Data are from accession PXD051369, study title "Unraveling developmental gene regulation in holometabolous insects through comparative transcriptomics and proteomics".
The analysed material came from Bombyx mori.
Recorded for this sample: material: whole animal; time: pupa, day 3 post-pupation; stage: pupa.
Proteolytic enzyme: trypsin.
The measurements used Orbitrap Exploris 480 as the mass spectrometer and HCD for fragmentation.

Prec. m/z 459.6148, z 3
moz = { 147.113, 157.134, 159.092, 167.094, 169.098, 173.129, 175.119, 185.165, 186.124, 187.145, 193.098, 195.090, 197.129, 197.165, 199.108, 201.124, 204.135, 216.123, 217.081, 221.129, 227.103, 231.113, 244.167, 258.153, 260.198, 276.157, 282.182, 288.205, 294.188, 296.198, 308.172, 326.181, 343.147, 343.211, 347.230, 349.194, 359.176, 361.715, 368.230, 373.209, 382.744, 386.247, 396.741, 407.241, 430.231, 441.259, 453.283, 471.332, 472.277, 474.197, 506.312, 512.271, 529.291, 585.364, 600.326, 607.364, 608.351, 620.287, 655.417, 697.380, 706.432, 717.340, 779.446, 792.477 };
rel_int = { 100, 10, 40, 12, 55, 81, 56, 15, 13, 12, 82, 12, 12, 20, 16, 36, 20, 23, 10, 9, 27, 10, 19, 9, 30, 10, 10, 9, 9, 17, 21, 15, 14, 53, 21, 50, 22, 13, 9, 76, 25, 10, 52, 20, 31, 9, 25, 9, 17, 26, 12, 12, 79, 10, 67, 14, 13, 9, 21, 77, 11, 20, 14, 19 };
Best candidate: K[Carbamidomethyl]LSIVGHLVPEK
Estimated probability: 0.80
Alternative assignments: [Carbamidomethyl]-KLSIVGHLVPEK, probability 0.10
Identified fragments for the leading candidate: 147.11 [y1], 276.16 [y2], 373.21 [y3], 472.28 [y4], 585.36 [y5], 361.72 [y6^2], 779.45 [y7], 655.42 [b6], 792.48 [b7], 396.74 [b7^2], 453.28 [b8^2], 282.18 [b2-NH3], 368.23 [b3-H2O], 308.17 [internal GHL], 407.24 [internal IVGH]